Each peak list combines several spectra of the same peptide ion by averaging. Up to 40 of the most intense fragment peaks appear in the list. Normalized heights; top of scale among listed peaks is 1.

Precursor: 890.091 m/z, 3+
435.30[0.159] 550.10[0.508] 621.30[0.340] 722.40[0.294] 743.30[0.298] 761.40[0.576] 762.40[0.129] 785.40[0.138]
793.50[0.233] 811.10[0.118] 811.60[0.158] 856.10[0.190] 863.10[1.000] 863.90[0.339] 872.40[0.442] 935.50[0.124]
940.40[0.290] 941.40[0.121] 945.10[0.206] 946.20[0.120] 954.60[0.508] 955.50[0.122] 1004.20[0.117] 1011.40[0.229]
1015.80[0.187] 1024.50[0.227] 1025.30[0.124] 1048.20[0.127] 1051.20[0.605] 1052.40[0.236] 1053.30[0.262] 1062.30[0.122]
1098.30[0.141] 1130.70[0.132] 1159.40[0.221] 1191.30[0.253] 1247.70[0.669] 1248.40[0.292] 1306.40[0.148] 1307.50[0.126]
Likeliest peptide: FATAGVDVPDSVFYTSAM(ox)ATADFLR
Confidence: very high
Alternative assignments: none
Modifications: oxidation on M18 | Elemental formula: C120H178N28O39S | Monoisotopic mass: 2667.2527 Da | Intensity explained: 61% | Cleavages seen: 14 of 24 | Protein match: Ribonucleotide monophosphatase NagD (nagD, P0AF24) | Residues: 56-80 | Protein's organism: Escherichia coli | Residues the ladder does not order: F1-D7, P9-V12, Y14-T15
Explained peaks:
435.30: y(3)
550.10: y(4)
621.30: y(5)
722.40: y(6)
793.50: y(7)
940.40: y(8)
1011.40: y(9)
1098.30: y(10)
954.60: y(17)²⁺
1004.20: y(18)²⁺
761.40: b(8)
1159.40: b(12)
1306.40: b(13)
1024.50: b(20)²⁺
1191.30: b(23)²⁺
1247.70: b(24)²⁺
1130.70: y(21)-H2O²⁺
743.30: b(8)-H2O
856.10: b(17)-H2O²⁺
1051.20: b(21)-H2O²⁺
762.40: b(8) iso1
941.40: y(8) iso1
1307.50: b(13) iso1

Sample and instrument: This sample is of Escherichia coli origin. Fragmentation mode: CID. Fragments were measured at unit resolution, so match them within 0.5 m/z.